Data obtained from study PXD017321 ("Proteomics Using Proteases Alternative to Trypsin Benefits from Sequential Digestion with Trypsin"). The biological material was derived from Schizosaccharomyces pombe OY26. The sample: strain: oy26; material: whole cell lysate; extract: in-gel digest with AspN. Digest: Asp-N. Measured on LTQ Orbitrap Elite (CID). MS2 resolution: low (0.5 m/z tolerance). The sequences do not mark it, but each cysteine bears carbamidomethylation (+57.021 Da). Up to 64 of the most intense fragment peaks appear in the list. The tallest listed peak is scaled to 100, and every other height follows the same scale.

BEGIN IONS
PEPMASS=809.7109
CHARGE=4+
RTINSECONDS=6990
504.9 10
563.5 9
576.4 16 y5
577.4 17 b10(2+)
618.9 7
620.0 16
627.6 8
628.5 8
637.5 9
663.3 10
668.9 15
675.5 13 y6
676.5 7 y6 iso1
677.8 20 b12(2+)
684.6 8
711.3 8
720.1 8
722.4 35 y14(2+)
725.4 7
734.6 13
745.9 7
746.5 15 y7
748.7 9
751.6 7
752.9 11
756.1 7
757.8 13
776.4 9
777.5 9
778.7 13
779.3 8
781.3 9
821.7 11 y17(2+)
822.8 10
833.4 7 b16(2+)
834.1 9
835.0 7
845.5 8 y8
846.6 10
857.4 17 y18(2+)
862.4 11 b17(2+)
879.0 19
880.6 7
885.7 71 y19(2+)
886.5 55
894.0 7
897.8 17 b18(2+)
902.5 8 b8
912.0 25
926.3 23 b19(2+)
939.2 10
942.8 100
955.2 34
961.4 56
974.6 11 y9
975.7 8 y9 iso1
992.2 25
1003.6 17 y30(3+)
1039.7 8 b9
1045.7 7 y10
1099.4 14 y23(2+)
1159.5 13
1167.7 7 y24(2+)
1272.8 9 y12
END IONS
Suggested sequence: DIKFVSLVHNTVLGAAGAGILNAEVAVKKGLM - near certain
Modifications: none | Mass error: -0.5 ppm | Explained intensity: 38% | Bonds covered: 19 of 31 | Source protein: Aspartate-semialdehyde dehydrogenase (hom2, P78780) | Observed mass: 3234.814 Da | Order taken from the database: D1-I2, K3-V8, T11-V12, L21-N22, K28-M32